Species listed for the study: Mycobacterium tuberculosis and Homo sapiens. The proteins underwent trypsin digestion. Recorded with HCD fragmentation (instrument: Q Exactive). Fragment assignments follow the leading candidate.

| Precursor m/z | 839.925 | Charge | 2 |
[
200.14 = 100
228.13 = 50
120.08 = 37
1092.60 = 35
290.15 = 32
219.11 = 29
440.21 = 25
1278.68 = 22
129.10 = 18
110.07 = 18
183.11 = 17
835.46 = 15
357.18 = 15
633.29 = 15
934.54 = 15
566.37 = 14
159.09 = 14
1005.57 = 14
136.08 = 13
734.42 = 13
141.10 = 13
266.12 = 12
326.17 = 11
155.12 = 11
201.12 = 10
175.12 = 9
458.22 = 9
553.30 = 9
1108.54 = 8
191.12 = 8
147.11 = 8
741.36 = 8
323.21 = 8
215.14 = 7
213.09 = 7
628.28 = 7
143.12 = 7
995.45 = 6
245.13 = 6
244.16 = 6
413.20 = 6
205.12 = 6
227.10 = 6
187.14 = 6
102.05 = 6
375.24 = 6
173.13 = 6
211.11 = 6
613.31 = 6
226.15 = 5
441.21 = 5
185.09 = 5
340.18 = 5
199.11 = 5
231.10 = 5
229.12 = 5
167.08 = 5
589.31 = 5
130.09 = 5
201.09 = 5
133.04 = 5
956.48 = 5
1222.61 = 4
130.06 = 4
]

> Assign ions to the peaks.
205.12 is y2+, 633.29 is y5+, 441.21 is y7++, 995.45 is y8+, 1108.54 is y9+, 228.13 is b2+, 357.18 is b3+, 458.22 is b4+, 211.11 is b2-NH3+, 440.21 is b4-H2O+, 553.30 is b5-H2O+, 200.14 is a2+, 102.05 is imm(E), 110.07 is imm(H), 120.08 is imm(F), 136.08 is imm(Y)

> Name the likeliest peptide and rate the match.
NIETIINTFHQYSV (firm)

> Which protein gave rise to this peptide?
Protein S100-A9 (S100A9, P06702, Homo sapiens), residues 11 to 24.

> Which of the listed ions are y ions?
y2, y5, y7, y8 and y9.

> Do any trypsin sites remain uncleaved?
Zero.